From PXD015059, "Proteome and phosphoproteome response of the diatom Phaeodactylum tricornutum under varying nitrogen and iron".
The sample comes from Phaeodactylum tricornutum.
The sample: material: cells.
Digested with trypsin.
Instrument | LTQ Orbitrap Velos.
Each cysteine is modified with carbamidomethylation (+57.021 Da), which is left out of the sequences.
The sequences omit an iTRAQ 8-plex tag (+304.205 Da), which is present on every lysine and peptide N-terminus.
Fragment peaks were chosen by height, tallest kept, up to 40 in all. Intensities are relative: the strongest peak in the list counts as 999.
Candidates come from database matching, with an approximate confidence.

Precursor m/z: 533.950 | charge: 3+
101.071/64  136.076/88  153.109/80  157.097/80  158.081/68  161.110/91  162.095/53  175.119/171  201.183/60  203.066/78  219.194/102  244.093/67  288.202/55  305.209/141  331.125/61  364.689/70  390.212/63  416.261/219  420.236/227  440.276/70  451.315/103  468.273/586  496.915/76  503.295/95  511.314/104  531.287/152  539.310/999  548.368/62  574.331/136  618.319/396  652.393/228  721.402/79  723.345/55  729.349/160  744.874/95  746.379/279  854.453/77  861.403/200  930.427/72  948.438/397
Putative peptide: YALSDQSDQLR (confidence 99%)
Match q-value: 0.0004; Source protein: Signal peptidase complex subunit 3 (PHATR_18533, B5Y4T0); Organism: Phaeodactylum tricornutum; Precursor neutral mass: 1598.828 Da
What each peak is:
101.071/64(imm Q)  136.076/88(imm Y)  153.109/80(?)  157.097/80(?)  158.081/68(?)  161.110/91(?)  162.095/53(?)  175.119/171(y1)  201.183/60(?)  203.066/78(internal SD)  219.194/102(?)  244.093/67(internal DQ)  288.202/55(y2)  305.209/141(whole tag)  331.125/61(internal SDQ)  364.689/70(y6-H2O²⁺)  390.212/63(?)  416.261/219(y3)  420.236/227(?)  440.276/70(a1)  451.315/103(?)  468.273/586(b1)  496.915/76(?)  503.295/95(?)  511.314/104(a2)  531.287/152(y4)  539.310/999(b2)  548.368/62(?)  574.331/136(?)  618.319/396(y5)  652.393/228(b3)  721.402/79(?)  723.345/55(?)  729.349/160(y6-NH3)  744.874/95(?)  746.379/279(y6)  854.453/77(b5)  861.403/200(y7)  930.427/72(y8-H2O)  948.438/397(y8)